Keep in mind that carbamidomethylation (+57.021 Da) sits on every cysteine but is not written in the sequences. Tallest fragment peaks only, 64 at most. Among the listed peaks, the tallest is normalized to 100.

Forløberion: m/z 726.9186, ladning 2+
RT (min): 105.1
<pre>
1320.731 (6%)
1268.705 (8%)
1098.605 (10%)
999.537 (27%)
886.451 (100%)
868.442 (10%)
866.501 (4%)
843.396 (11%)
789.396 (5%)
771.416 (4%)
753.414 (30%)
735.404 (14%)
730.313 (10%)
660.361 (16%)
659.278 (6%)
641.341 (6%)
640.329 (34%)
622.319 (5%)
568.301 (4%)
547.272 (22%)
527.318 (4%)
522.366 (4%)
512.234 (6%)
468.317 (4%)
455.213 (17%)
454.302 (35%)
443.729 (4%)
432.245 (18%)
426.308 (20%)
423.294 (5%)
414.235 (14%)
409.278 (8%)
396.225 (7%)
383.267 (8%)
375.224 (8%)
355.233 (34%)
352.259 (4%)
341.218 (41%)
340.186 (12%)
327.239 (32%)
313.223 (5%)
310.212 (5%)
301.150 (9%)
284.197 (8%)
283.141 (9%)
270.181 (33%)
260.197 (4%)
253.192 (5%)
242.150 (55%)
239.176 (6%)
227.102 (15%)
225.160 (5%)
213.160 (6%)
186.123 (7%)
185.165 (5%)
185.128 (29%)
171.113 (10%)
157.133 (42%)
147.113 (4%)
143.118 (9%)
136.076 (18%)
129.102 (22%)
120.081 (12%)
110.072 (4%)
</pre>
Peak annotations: 147.113 -> y(1) +K; 999.537 -> y(10); 242.150 -> b(2) +QL; 341.218 -> b(3) +V; 454.302 -> b(4) +I; 129.102 -> y(1)-H2O; 313.223 -> a(3); 426.308 -> a(4); 110.072 -> imm. H; 120.081 -> imm. F
Assignment: QLVIVHGGGFAINK
Conf.: high, 90%
Next best: none
Modified residues: none; Formula: C67H109N19O17; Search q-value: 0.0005; From protein: Acetylglutamate kinase (argB, Q8DV44); Residues: 34-47; Precursor neutral mass: 1451.823 Da; Residues whose order the peaks leave open: Q1-L2, V5-N13

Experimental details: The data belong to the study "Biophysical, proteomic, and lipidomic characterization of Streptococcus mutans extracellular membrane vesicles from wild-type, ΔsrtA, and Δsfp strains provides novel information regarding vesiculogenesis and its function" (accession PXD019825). Species of origin: Streptococcus mutans serotype C. Experimental condition: material: cytoplasmic membrane; medium: Terleckyj defined medium; genotype: srtA deletion. The digesting enzyme was trypsin. The experiment used Q Exactive HF as its mass spectrometer.